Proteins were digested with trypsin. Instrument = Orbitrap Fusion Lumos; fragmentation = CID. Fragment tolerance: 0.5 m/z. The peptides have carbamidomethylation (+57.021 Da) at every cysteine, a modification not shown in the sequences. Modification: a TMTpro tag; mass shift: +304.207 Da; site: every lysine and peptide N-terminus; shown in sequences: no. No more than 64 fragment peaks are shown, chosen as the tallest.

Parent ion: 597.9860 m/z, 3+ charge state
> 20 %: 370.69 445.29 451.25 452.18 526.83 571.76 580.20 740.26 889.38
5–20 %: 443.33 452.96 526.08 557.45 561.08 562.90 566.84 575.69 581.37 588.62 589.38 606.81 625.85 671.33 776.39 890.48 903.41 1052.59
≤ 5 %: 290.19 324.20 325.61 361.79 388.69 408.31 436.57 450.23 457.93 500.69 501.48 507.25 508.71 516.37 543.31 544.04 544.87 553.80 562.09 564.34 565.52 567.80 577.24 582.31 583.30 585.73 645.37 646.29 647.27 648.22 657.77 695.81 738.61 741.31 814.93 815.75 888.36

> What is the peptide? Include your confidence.
1. VEDQIYCEK (prob. 99%)

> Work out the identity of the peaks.
y3^2 370.69, b5^2 445.29, y1 451.25, y4^2 452.18, y5^2 508.71, b6^2 526.83, y2 580.20, y2 13C 581.37, b8^2 671.33, y3 740.26, y3 13C 741.31, b4 776.39, b5 889.38, b5 13C 890.48, y4 903.41, b6 1052.59

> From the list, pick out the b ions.
b4, b5, b6 and b8.

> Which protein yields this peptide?
PDZ and LIM domain protein 1 (PDLIM1, O00151), residues 301 to 309.

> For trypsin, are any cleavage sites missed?
There are none.